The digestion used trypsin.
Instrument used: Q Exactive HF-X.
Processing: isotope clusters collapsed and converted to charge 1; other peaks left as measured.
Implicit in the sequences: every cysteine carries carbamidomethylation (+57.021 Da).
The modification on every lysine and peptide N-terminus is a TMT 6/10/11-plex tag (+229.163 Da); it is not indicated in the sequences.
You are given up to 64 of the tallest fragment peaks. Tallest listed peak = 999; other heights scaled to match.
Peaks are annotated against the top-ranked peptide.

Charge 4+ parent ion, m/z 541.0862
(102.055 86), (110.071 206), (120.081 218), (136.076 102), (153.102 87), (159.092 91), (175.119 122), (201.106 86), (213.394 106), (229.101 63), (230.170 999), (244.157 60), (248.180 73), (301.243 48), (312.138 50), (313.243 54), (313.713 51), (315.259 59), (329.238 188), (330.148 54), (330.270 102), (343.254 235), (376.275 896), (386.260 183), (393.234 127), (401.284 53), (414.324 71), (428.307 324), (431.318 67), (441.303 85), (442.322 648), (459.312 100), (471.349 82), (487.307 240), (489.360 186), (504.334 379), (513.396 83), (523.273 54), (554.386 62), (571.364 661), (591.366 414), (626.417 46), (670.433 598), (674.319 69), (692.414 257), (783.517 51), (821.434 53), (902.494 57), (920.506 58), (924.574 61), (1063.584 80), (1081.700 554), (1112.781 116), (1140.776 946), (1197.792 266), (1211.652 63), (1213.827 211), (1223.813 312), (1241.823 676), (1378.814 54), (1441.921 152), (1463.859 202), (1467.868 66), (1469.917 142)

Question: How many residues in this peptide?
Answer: 13 residues.

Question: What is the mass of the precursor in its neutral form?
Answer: With 1.00728 as the proton mass, (m/z − 1.00728) × 4 = 2160.316 Da.

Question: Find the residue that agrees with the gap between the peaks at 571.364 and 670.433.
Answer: Here the gap is 99.069, a match for valine (V) with its residue mass of 99.068.

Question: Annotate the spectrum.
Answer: imm E 102.055 | int PM-CO 201.106 | int PM 229.101 | whole tag 230.170 | y2-NH3++ 244.157 | int TPM-H2O 312.138 | a1 315.259 | int TPM 330.148 | b1 343.254 | y1 376.275 | a2 414.324 | int KT-CO 431.318 | int KT-H2O 441.303 | b2 442.322 | int KT 459.312 | int IK 471.349 | y2-NH3 487.307 | y2 504.334 | b3 571.364 | y3 591.366 | b4 670.433 | y4 692.414 | b5 783.517 | y6-H2O 902.494 | y6 920.506 | a6 1112.781 | b6 1140.776 | a7 1213.827 | b7-H2O 1223.813 | b7 1241.823 | y8 1378.814 | a9 1441.921 | b9 1469.917

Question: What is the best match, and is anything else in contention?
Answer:
- LVEVIKTPMTSQK - 0.99

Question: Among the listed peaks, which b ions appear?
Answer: b1, b2, b3, b4, b5, b6, b7 and b9.

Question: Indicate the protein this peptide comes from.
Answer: Hydroxyacyl-coenzyme A dehydrogenase, mitochondrial (HADH, Q16836), residues 180 to 192.

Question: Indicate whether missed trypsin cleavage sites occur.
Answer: n = 1; after K6.